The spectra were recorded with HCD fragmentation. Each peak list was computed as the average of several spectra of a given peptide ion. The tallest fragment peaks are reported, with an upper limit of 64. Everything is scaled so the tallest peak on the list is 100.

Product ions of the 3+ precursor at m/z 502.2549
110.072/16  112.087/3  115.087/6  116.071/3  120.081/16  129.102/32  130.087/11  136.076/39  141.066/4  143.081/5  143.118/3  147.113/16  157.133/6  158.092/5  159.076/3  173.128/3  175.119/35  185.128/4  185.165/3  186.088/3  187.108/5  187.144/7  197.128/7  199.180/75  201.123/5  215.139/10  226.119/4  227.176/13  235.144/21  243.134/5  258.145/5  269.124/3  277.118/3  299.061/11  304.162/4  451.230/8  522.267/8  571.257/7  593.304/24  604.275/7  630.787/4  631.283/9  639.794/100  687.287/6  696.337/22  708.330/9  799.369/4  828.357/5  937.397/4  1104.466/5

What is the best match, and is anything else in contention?
LIANRNDDAAFER (secure)

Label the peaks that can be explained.
112.087 is Imm-R-NH3 | 115.087 is AA-CO internal | 120.081 is Imm-F | 143.081 is AA internal | 157.133 is IA-CO internal | 158.092 is y(1)-NH3+ | 175.119 is y(1)+ | 185.128 is IA internal | 186.088 is AN internal | 199.180 is a(2)+ | 226.119 is y(3)++ | 227.176 is b(2)+ | 277.118 is FE internal | 304.162 is y(2)+ | 451.230 is y(3)+ | 522.267 is y(4)+ | 593.304 is y(5)+ | 604.275 is y(10)++ | 630.787 is y(11)-H2O++ | 631.283 is y(11)-NH3++ | 639.794 is y(11)++ | 696.337 is y(12)++ | 708.330 is y(6)+ | 937.397 is y(8)+